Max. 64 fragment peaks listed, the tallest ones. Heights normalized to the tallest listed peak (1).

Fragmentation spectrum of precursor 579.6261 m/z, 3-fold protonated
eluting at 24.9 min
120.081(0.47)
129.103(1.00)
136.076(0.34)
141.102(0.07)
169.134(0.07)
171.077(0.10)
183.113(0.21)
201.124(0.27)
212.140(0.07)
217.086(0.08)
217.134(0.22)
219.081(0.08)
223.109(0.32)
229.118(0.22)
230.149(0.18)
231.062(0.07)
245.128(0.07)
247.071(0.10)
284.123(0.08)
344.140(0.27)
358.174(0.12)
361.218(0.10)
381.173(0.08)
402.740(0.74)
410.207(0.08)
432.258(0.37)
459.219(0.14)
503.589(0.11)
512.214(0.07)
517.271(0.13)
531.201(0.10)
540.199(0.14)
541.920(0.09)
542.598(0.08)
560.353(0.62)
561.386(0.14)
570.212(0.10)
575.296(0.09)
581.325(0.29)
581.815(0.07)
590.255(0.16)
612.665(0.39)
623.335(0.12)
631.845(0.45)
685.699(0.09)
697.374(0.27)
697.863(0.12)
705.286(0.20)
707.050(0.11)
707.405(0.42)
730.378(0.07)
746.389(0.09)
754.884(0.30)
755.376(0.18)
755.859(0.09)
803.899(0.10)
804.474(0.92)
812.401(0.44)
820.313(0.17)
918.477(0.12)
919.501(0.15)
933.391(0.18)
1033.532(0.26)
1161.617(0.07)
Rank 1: LDDMTKNDPFKARVS
Est. probability: 0.99
Molecular formula: C74H121N21O25S | Error: +0.1 ppm | Explained intensity: 57% | Bond coverage: 11 of 14 | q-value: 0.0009 | Protein: Zyxin (ZYX, Q15942) | Residues: 155-169 | Taxon: Homo sapiens | Order not fixed by the main ion series: P9-F10, R13-S15
Peak labels: 120.081 (imm. F); 201.124 (a2); 212.140 (internal TK-H2O); 217.134 (internal PF-CO); 229.118 (b2); 230.149 (internal TK); 231.062 (internal DD); 245.128 (internal PF); 344.140 (b3); 358.174 (internal KND); 361.218 (y3); 402.740 (y7(2+)); 432.258 (y4); 459.219 (internal TKND); 503.589 (y13(3+)); 517.271 (y9(2+)); 560.353 (y5); 581.325 (y10(2+)); 623.335 (y11-NH3(2+)); 631.845 (y11(2+)); 697.374 (y12(2+)); 754.884 (y13(2+)); 804.474 (y7); 812.401 (y14(2+)); 919.501 (y8); 933.391 (b8); 1033.532 (y9); 1161.617 (y10)

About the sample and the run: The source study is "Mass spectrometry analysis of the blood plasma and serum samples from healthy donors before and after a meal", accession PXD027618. Species: Homo sapiens. The sample: material: blood serum; clinical group: healthy; extract: endogenous peptides (below 10 kDa ultrafiltrate, C18 desalted). The samples were not digested with a protease. The data come from Q Exactive HF.